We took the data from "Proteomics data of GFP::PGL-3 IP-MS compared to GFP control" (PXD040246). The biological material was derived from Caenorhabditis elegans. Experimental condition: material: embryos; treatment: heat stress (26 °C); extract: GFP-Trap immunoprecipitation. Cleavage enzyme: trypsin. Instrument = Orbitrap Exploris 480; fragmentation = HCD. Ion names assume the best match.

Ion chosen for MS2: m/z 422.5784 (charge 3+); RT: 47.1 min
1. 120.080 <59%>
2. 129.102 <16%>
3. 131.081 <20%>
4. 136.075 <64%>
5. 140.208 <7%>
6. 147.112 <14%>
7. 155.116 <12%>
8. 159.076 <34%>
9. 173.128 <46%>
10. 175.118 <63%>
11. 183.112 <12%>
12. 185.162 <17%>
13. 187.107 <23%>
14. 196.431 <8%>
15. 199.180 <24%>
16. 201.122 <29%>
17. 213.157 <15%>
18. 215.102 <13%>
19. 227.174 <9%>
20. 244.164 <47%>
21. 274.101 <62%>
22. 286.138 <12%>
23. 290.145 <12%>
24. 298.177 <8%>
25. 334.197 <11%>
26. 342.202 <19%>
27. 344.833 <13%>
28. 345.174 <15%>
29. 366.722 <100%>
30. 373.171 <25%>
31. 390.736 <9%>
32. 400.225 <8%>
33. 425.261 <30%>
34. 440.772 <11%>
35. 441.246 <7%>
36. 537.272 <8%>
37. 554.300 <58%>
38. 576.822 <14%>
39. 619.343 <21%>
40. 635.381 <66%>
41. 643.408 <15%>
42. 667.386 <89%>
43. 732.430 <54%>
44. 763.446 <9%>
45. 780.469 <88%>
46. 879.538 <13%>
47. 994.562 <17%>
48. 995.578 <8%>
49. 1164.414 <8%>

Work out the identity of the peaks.
131.081 -> internal SA-CO; 159.076 -> internal SA; 173.128 -> a2; 175.118 -> y1; 183.112 -> b2-H2O; 185.162 -> internal VL-CO; 187.107 -> internal DV-CO; 199.180 -> internal LL-CO; 201.122 -> b2; 213.157 -> internal VL; 215.102 -> internal DV; 227.174 -> internal LL; 244.164 -> a3; 274.101 -> internal SAD; 286.138 -> internal ADV; 334.197 -> y5^2; 373.171 -> internal SADV; 390.736 -> y6^2; 425.261 -> y3; 537.272 -> y4-NH3; 554.300 -> y4; 576.822 -> y10^2; 667.386 -> y5; 763.446 -> y6-NH3; 780.469 -> y6; 879.538 -> y7; 994.562 -> y8

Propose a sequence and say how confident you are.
{"LSADVLLEHLR": "99%"}

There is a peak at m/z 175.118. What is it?
The ion observed at m/z 175.118 is y1. It represents the last residue (R), charge 1+.

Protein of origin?
RING-type domain-containing protein (CELE_F19B10.10, O02075), residues 365 to 375.